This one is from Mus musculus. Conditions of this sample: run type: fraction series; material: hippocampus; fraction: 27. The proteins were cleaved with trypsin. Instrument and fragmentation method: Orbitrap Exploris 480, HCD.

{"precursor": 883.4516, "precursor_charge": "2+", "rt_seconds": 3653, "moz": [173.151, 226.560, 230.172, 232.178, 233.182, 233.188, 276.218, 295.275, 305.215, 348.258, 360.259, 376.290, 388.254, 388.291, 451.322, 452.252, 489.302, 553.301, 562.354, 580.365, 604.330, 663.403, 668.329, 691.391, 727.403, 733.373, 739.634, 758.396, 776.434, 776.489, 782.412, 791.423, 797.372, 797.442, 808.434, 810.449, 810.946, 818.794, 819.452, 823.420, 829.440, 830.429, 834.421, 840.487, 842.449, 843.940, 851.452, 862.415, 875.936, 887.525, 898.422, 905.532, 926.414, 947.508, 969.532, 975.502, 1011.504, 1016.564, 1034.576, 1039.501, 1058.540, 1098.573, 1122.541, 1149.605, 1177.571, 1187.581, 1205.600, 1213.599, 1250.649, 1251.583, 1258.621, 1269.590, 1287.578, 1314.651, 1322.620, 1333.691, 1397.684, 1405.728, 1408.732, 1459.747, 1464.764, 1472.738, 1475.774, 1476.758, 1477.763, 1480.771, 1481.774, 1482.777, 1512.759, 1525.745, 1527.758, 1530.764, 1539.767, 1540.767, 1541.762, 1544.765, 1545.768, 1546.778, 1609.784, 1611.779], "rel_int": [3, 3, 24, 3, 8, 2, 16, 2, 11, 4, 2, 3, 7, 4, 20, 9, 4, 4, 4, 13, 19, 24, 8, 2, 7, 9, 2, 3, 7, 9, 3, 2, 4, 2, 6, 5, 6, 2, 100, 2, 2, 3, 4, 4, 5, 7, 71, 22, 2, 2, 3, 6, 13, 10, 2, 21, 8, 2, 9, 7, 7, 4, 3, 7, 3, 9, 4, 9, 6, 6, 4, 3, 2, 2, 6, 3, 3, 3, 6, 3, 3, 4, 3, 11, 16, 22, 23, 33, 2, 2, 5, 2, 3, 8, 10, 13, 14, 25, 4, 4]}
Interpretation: (+304.21)-M(+15.99)TDEEIM(+15.99)EK(+304.21)
P(correct): 0.90
Modifications: a TMTpro tag on the N-terminus, oxidation on M1, oxidation on M7 and a TMTpro tag on K9
Theoretical neutral mass: 1764.8771 Da
Error: +6.5 ppm
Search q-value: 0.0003
From protein: Serine/threonine-protein kinase PAK 2 (Pak2, Q8CIN4)
Taxon: Mus musculus
Observed mass: 1764.889 Da
Residues the ladder does not order: none
Interpreted peaks: cleaved tag (305.215); y1 (451.322); b1 (452.252); b2-CH4SO (489.302); b2 (553.301); y2-H2O (562.354); y2 (580.365); b3-CH4SO (604.330); y3-CH4SO (663.403); b3 (668.329); y3 (727.403); b4-CH4SO (733.373); y4-CH4SO (776.489); b4 (797.372); y4 (840.487); precursor-CH4SO++ (851.452); b5-CH4SO (862.415); a5 (898.422); y5-CH4SO (905.532); b5 (926.414); y5 (969.532); b6-CH4SO (975.502); a6 (1011.504); y6-CH4SO (1034.576); b6 (1039.501); y6 (1098.573); b7-CH4SO (1122.541); y7-CH4SO (1149.605); y7 (1213.599); y8-CH4SO (1250.649); b8-CH4SO (1251.583); y8 (1314.651)